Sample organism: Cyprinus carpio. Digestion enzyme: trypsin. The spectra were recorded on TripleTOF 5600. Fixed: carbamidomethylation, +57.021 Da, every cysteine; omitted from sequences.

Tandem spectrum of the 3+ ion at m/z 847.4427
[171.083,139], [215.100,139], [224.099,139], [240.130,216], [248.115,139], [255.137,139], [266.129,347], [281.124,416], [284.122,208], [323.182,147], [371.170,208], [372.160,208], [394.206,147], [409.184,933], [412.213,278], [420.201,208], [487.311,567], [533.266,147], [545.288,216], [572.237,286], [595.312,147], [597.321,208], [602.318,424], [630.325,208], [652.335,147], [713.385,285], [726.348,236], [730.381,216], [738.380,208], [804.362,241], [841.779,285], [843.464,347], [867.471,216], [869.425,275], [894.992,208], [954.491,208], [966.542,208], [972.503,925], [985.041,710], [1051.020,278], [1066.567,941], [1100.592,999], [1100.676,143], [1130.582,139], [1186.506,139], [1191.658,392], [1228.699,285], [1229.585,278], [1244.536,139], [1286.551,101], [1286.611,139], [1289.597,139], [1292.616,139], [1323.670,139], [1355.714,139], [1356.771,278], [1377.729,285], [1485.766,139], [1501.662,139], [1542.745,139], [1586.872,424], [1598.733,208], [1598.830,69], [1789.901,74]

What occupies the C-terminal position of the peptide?
The residue is arginine (R).

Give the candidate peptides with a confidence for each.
{"[+42.0106]-THQYPALTTEQKKELQDIAQR": "99%"}

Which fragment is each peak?
1100.592 is y9+ | 1066.567 is y18++ | 409.184 is b3+ | 972.503 is y8+ | 985.041 is y17++ | 602.318 is y5+ | 1586.872 is y13+ | 281.124 is b2+ | 843.464 is y7+ | 572.237 is b4+ | 841.779 is precursor-NH3+++ | 1228.699 is y10+ | 1356.771 is y11+ | 730.381 is y6+ | 954.491 is y8-H2O+ | 1130.582 is y19++

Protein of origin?
Fructose-bisphosphate aldolase (A0A8C1Q1M0), residues 32 to 52; number of other genes with the same peptide: 11.

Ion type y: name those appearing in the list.
y5, y6, y7, y8, y9, y10, y11, y13, y17, y18 and y19.

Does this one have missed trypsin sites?
2, after K12 and K13.

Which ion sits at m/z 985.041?
m/z 985.041 is identified as y17++, representing the last 17 residues (PALTTEQKKELQDIAQR), charge 2+.